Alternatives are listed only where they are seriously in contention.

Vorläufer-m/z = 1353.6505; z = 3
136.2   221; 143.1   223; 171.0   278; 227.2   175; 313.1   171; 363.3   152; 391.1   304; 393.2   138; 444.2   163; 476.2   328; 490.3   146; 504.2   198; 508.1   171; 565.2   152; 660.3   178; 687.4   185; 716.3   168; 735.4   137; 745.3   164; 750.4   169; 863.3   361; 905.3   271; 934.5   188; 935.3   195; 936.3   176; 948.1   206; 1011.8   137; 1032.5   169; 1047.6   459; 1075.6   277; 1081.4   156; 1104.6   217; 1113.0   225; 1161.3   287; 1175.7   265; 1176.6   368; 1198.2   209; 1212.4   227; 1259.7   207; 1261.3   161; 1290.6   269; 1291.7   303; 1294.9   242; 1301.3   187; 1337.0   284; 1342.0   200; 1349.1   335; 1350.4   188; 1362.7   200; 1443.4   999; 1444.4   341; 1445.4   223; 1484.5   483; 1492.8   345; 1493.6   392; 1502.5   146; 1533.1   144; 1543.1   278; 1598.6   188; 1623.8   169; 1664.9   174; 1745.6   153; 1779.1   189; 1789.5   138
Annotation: y3 (393.2) | y6 (750.4) | y7 (863.3) | y8 (934.5) | y9 (1047.6) | y10 (1104.6) | y11 (1175.7) | y12 (1290.6) | y15 (1623.8) | y22(2+) (1161.3) | y24(2+) (1291.7) | y25(2+) (1349.1) | y27(2+) (1443.4) | y28(2+) (1492.8) | b2 (171.0) | b5 (504.2) | b13 (1362.7) | b31(2+) (1598.6) | y4-NH3 (490.3) | b7-NH3 (716.3) | a2 (143.1) | a4 (313.1) | a5 (476.2) | imm(Y) (136.2)
Rank 1: GILGYTQDQVVSTDFNGDTHSSIFDADAGIALNENFVK - very likely
Elemental formula: C178H268N46O63; Precursor mass error: +2.8 ppm; Matched intensity: 44%; Bond coverage: 16 of 37

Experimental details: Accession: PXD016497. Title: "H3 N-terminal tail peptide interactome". Sampled organism(s): Xenopus laevis. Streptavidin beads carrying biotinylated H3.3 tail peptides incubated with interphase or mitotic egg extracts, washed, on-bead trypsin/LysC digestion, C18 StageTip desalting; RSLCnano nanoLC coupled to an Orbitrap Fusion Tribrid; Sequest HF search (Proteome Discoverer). The sample: material: egg extract; extract: biotinylated H3.3 N-terminal tail peptide pull-down, streptavidin beads. Digested with trypsin. These are HCD spectra. Fragment masses are of low resolution, good to about 0.5 m/z.